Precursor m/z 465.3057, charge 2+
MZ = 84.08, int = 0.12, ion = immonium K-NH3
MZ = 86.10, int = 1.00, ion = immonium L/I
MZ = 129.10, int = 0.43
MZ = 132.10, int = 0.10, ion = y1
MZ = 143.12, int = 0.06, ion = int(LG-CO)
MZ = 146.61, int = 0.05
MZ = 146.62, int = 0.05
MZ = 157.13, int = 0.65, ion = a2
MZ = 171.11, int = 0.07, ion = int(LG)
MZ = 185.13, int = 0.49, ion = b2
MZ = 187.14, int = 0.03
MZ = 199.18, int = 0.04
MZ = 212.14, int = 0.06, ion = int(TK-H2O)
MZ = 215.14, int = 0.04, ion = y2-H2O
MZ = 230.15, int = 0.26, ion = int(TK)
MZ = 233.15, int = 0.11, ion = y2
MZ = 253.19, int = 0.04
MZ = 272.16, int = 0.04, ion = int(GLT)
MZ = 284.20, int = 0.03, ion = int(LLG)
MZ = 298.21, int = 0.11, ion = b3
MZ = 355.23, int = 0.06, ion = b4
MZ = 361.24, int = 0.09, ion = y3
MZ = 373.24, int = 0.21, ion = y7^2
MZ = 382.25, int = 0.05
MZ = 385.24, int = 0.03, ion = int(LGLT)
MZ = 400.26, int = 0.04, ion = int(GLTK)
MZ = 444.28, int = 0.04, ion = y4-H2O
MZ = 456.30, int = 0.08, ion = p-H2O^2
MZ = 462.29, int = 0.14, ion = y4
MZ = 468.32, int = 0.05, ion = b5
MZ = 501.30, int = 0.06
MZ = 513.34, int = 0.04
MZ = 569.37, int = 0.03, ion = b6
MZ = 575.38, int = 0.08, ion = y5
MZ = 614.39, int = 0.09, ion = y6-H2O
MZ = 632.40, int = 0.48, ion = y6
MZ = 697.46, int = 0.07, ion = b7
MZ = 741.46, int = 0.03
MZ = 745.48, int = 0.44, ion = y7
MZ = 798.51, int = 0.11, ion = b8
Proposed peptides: {"ALLGLTKTL": 0.99}
Mods: none
Elemental formula: C43H80N10O12
Mass error: +1.2 ppm
Explained intensity: 86%
Backbone bonds with an ion: 7 of 8
Protein: Dehydrogenase/reductase SDR family member 4 (DHRS4, Q9BTZ2)
Taxon: Homo sapiens
Observed mass: 928.597 Da

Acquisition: Sample source (organism): Homo sapiens. HLA-I complexes from SK-N-MC/HLA-A*02:01 cells were immunoprecipitated (bb7.2 then w6/32) and acid-eluted. Peptides were fractionated on monolithic C18 RP-HPLC into pools, then analysed label-free on an Orbitrap Fusion. Conditions of this sample: run type: fraction series; strain: SK-N-MC expressing HLA-A*02:01; material: cells; health: Ewing sarcoma; treatment: interferon gamma; dose: 100 IU/mL; time: 24 h; extract: HLA class I peptides (bb7.2 immunoprecipitation); fraction: 5. Peptides analyzed as is, no protease digest. Note that the data were acquired on Orbitrap Fusion with HCD fragmentation.